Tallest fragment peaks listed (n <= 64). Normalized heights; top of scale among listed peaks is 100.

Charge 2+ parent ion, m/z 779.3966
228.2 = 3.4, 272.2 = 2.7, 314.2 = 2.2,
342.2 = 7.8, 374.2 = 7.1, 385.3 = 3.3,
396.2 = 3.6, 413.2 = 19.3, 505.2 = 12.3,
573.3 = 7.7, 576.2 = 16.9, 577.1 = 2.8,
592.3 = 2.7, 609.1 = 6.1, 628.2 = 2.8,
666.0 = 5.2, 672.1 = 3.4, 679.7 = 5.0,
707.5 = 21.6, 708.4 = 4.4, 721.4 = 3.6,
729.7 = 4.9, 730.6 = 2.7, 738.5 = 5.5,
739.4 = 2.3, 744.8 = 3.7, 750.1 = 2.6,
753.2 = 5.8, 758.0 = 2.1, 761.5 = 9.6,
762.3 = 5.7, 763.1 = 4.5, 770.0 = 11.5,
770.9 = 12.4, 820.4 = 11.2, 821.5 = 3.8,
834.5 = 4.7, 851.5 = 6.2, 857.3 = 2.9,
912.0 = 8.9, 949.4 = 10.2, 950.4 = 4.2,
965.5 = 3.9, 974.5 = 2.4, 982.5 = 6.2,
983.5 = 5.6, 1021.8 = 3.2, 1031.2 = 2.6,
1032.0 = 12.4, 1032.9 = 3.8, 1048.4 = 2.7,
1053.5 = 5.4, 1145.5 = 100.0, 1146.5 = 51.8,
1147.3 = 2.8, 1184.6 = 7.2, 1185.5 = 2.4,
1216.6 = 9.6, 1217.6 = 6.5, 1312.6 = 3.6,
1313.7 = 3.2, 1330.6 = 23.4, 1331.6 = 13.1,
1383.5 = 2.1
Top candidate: VQNAPVELMAMQAR, probability 99%
Backbone bonds with an ion: 11 of 13
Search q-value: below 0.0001
Order taken from the database: V1-Q2, Q12-A13
What each peak is: 374.2 (y3); 505.2 (y4); 576.2 (y5); 707.5 (y6); 820.4 (y7); 949.4 (y8); 1048.4 (y9); 1145.5 (y10); 573.3 (y10^2); 1216.6 (y11); 1330.6 (y12); 342.2 (b3); 413.2 (b4); 738.5 (b7); 851.5 (b8); 982.5 (b9); 1053.5 (b10); 1184.6 (b11); 1383.5 (b13); 396.2 (b4-NH3); 592.3 (b6-NH3); 834.5 (b8-NH3); 965.5 (b9-NH3); 314.2 (a3); 385.3 (a4); 577.1 (y5 iso1); 708.4 (y6 iso1); 739.4 (b7 iso1); 821.5 (y7 iso1); 950.4 (y8 iso1); 1146.5 (y10 iso1); 1185.5 (b11 iso1); 1217.6 (y11 iso1); 1331.6 (y12 iso1)

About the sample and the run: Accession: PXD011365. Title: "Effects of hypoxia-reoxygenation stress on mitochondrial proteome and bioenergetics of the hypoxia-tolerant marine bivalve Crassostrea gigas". Taxon: Magallana gigas. Recorded for this sample: material: gill mitochondria; extract: phosphoprotein-enriched mitochondrial proteins. Proteins were cut into peptides with trypsin. Fragmentation = CID. Fragment masses are of low resolution, good to about 0.5 m/z.